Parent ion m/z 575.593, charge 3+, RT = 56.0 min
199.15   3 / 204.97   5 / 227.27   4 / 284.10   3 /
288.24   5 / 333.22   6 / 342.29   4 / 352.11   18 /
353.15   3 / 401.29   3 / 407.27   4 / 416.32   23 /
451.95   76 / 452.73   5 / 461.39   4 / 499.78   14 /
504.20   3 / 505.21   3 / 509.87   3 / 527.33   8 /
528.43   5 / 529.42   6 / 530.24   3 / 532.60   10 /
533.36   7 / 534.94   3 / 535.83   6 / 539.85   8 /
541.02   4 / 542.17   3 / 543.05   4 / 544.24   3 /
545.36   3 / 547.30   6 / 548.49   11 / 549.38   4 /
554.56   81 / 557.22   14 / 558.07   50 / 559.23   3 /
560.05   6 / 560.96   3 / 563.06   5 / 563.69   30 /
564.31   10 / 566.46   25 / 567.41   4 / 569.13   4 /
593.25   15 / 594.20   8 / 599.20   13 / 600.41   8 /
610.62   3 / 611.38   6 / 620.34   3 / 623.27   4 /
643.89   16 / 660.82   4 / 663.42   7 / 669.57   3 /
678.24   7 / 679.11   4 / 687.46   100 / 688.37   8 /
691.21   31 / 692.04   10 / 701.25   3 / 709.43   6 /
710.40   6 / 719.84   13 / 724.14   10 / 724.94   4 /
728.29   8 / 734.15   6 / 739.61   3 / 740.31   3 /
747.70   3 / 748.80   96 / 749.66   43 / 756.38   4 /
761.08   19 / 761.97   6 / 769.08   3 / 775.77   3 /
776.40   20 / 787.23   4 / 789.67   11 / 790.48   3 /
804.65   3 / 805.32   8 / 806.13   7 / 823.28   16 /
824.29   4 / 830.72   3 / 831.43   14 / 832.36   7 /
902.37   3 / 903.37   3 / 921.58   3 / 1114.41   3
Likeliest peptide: M(ox)GFSTAPDAPYTHWK
Conf.: confident
Mods: oxidation on M1 | Calculated monoisotopic mass: 1723.7664 Da | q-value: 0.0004
Fragment matches: 333.22 (y2), 831.43 (y6), 416.32 (y6++), 902.37 (y7), 451.95 (y7++), 558.07 (y9++), 643.89 (y11++), 687.46 (y12++), 761.08 (y13++), 204.97 (b2), 352.11 (b3), 823.28 (b8), 593.25 (y10++ or b6-H2O), 789.67 (y14++ or b14++), 353.15 (b3 iso1), 824.29 (b8 iso1), 832.36 (y6 iso1)

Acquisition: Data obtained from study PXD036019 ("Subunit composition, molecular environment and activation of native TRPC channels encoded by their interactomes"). The study's record names Mus musculus and Rattus norvegicus. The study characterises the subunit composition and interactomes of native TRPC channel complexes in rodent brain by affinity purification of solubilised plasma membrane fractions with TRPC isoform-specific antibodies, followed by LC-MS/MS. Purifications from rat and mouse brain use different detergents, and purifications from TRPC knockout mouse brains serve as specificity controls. The proteins were cleaved with trypsin. Dissociation method: CID. Expect fragment mass errors of up to 0.5 m/z.